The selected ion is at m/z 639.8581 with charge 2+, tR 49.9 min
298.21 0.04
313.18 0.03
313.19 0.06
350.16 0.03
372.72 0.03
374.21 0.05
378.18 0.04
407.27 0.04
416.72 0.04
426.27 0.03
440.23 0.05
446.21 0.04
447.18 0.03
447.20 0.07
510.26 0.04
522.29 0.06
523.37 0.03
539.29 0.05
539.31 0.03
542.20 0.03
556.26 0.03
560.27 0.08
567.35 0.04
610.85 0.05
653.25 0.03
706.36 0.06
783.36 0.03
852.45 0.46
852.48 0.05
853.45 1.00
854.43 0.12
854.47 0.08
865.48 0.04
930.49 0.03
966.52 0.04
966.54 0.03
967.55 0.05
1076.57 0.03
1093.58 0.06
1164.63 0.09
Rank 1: IAQIPYAN(+0.98)LFK
Estimated confidence: tentative, 40%
Other candidates: something else, tentative, 60%
Interpreted peaks:
298.21 0.04 n/a
313.18 0.03 n/a
313.19 0.06 b3
350.16 0.03 n/a
372.72 0.03 n/a
374.21 0.05 internal-IPY
378.18 0.04 n/a
407.27 0.04 y3
416.72 0.04 n/a
426.27 0.03 b4
440.23 0.05 n/a
446.21 0.04 n/a
447.18 0.03 n/a
447.20 0.07 n/a
510.26 0.04 n/a
522.29 0.06 y4
523.37 0.03 n/a
539.29 0.05 y9-NH3²⁺
539.31 0.03 n/a
542.20 0.03 n/a
556.26 0.03 n/a
560.27 0.08 internal-PYAN(+0.98)L
567.35 0.04 n/a
610.85 0.05 n/a
653.25 0.03 n/a
706.36 0.06 n/a
783.36 0.03 n/a
852.45 0.46 n/a
852.48 0.05 n/a
853.45 1.00 y7
854.43 0.12 b8-H2O
854.47 0.08 n/a
865.48 0.04 n/a
930.49 0.03 n/a
966.52 0.04 n/a
966.54 0.03 y8
967.55 0.05 n/a
1076.57 0.03 n/a
1093.58 0.06 n/a
1164.63 0.09 n/a

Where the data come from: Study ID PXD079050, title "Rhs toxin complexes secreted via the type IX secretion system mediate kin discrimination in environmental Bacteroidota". The sample is from Chryseobacterium nematophagum. The sample: material: culture supernatant (secreted proteins); genotype: wild type; time: overnight culture; extract: TCA precipitation. Enzyme used for proteolysis: trypsin. Recorded on timsTOF HT.